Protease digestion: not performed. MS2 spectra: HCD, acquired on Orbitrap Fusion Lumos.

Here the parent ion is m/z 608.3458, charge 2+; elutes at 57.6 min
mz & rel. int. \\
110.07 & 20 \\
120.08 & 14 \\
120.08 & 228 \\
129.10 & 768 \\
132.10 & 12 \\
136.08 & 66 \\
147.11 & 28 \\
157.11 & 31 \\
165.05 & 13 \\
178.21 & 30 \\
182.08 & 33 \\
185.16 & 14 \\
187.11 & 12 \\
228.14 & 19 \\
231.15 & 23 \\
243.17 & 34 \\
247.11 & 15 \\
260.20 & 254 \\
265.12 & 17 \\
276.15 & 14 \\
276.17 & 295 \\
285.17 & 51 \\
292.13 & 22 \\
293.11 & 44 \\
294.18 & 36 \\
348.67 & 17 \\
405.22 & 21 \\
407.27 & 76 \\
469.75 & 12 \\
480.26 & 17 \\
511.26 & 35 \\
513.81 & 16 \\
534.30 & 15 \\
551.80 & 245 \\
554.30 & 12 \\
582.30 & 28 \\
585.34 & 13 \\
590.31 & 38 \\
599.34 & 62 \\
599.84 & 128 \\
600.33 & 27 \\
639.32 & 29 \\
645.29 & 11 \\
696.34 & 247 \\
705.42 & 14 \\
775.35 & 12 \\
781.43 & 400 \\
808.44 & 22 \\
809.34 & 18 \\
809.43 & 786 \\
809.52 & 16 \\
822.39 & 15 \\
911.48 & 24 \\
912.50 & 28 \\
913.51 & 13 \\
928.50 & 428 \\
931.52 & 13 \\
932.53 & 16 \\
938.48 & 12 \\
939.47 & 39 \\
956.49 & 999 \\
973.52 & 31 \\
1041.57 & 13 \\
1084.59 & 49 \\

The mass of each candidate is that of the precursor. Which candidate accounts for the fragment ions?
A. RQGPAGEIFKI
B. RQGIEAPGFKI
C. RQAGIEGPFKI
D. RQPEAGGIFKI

RQPEAGGIFKI (D).

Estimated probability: 99%
Assigned peaks:
- 956.49: b9
- 809.43: b8
- 928.50: a9
- 781.43: a8
- 276.17: int(FK)
- 260.20: y2
- 696.34: b7
- 120.08: immonium F
- 407.27: y3
- 599.34: precursor-H2O²⁺
- 285.17: b2
- 1084.59: b10
- 939.47: b9-NH3
- 511.26: b4
- 243.17: y2-NH3
- 639.32: b6
- 582.30: b5
- 405.22: b8²⁺
- 228.14: int(GGI)
- 348.67: b7²⁺
- 705.42: y7
- 931.52: y9
- 913.51: y9-H2O
- 1041.57: y10-H2O
- 554.30: a5
- 938.48: b9-H2O
- 132.10: y1
- 469.75: b9-H2O²⁺